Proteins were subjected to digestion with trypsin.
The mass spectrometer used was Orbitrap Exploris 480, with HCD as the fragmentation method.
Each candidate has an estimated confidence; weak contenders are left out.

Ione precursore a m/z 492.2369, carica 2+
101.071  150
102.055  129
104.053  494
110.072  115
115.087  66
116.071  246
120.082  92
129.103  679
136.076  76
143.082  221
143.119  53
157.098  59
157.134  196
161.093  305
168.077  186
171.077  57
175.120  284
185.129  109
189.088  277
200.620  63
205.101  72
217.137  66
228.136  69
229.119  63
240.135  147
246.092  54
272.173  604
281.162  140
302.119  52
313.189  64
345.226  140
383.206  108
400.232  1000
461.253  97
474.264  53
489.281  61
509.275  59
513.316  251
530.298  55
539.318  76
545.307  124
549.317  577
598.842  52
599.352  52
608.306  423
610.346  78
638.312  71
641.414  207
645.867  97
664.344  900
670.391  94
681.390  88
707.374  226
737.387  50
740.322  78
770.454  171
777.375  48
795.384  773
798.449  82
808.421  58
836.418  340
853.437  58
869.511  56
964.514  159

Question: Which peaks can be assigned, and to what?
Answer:
imm M 104.05
imm F 120.08
a2 161.09
b2-H2O 171.08
y1 175.12
b2 189.09
b3-H2O 302.12
y3 345.23
y5 549.32
y6 664.34
y7-H2O 777.38
y7 795.38

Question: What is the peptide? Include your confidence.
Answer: STMDGFAVR (99%)

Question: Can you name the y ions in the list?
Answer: y1, y3, y5, y6 and y7.

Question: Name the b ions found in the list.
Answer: b2.